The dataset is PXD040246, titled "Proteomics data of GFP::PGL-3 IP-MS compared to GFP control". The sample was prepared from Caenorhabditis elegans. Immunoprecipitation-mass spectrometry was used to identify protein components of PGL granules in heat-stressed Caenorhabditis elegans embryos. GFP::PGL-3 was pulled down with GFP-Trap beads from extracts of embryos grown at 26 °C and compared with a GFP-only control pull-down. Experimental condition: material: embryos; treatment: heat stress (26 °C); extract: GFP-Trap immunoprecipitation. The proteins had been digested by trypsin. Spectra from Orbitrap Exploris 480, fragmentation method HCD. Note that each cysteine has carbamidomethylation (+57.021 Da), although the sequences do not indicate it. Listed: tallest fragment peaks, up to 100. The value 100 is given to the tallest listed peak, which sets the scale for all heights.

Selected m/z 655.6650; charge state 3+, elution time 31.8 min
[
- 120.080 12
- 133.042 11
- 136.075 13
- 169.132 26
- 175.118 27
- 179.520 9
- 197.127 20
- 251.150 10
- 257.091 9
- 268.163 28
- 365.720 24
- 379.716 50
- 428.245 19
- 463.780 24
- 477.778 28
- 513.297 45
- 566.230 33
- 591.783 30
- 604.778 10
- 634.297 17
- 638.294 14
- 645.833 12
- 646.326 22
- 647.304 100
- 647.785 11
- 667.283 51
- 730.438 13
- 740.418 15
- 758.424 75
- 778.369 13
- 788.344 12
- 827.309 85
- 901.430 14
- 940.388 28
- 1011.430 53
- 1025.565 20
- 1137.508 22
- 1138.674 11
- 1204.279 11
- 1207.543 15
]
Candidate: HLLHTGVPVALCTGSCSR
Conf.: secure
Mods: only the fixed ones
Precursor error: +0.6 ppm
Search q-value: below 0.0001
Neutral mass: 1963.973 Da
Fragment ions:
  175.118 y1
  566.230 y5
  667.283 y6
  827.309 y7
  940.388 y8
  1011.430 y9
  1207.543 y11
  251.150 b2
  758.424 b7
  379.716 b7^2
  428.245 b8^2
  477.778 b9^2
  1025.565 b10
  513.297 b10^2
  1138.674 b11
  740.418 b7-H2O
  169.132 int VP-CO
  197.127 int VP
  268.163 int PVA
  133.042 immonium C(cam)